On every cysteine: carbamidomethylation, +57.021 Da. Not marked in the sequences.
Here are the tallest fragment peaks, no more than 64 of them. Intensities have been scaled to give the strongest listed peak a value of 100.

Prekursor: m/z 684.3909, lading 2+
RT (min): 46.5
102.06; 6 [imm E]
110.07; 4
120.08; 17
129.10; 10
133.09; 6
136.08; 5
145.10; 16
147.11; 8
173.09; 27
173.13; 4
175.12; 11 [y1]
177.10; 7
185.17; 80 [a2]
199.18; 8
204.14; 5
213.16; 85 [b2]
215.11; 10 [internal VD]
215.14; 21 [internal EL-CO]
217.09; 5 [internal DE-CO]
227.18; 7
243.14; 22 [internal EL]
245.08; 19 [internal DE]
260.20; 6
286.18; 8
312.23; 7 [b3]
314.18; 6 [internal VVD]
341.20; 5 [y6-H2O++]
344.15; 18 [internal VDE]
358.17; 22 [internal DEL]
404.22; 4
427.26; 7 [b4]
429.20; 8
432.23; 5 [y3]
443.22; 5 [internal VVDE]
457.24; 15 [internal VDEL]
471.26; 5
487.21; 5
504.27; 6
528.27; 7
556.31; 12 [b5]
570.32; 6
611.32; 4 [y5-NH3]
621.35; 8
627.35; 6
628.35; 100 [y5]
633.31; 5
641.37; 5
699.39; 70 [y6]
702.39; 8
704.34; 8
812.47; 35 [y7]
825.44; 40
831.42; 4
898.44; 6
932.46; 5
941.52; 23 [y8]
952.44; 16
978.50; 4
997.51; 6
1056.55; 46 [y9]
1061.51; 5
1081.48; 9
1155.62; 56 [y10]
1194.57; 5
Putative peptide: IVVDELAPVQER (confident)
Chemical formula: C60H102N16O20 | Calculated mass: 1366.7456 Da | Explained intensity: 69% | Bonds covered: 8 of 11 | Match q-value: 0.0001 | Source protein: Tryptophan--tRNA ligase (trpS, A0A1D2LWH5) | Species: Brochothrix thermosphacta | Precursor neutral mass: 1366.767 Da

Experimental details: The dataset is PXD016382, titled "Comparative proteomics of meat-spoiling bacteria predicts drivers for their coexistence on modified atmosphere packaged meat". Experimental condition: material: bacterial cells; medium: meat simulation medium; time: exponential growth phase. Protease used: trypsin. The measurements used Q Exactive HF-X as the mass spectrometer and HCD for fragmentation.